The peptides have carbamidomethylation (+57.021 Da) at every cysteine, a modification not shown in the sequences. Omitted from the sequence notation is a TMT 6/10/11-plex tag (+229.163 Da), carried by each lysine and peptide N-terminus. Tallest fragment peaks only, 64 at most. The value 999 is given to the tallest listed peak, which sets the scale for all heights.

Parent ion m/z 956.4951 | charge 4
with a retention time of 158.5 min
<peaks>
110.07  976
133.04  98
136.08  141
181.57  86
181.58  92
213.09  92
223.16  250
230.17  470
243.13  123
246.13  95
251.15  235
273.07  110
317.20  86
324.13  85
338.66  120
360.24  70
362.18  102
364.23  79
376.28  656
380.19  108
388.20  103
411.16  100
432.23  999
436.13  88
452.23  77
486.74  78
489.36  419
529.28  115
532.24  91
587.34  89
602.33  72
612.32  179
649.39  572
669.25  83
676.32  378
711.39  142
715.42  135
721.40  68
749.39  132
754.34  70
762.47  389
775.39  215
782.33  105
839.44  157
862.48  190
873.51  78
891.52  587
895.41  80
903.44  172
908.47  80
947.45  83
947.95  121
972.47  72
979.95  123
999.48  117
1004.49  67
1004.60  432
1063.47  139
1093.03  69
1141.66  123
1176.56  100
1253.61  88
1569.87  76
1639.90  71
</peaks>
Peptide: SDPM[Oxidation]VQCIIEESGEHIIAGAGELHLEICLK
How sure: near certain
Formula: C159[13C]8H274N40[15N]2O53S3
Monoisotopic mass: 3821.9408 Da
Cleavages seen: 16 of 29
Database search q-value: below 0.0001
Protein match: Elongation factor 2 (Eef2, P58252)
Protein positions: 530-559
Annotation: imm H at 110.07, imm C(cam) at 133.04, internal-DP at 213.09, internal-HI-CO at 223.16, tag ion at 230.17, internal-IE at 243.13, internal-HI at 251.15, b(1) at 317.20, internal-GEH at 324.13, internal-EHI-H2O at 362.18, internal-HII at 364.23, y(1) at 376.28, internal-EHI at 380.19, internal-SGEH at 411.16, b(2) at 432.23, y(2) at 489.36, b(3) at 529.28, b(4)-CH4SO at 612.32, y(3) at 649.39, b(4) at 676.32, b(5)-CH4SO at 711.39, y(4) at 762.47, b(5) at 775.39, b(6)-CH4SO at 839.44, y(5)-H2O at 873.51, y(5) at 891.52, b(6) at 903.44, b(7)-CH4SO at 999.48, y(6) at 1004.60, b(7) at 1063.47, y(7) at 1141.66, b(8) at 1176.56, y(13) at 1639.90

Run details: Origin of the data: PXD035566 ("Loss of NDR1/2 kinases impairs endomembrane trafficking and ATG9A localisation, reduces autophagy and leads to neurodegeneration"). Derived from Mus musculus. Sample details: strain: C57BL/6J background; material: hippocampus; time: postnatal day 20; extract: total proteome (phospho-enrichment flow-through), high-pH reversed-phase fraction; tmt mix: 5 control and 5 Ndr1/2 double knockout hippocampi; fraction: high-pH fraction 4. Digest: trypsin. Peptides were fragmented with HCD and the spectra were recorded on Orbitrap Eclipse.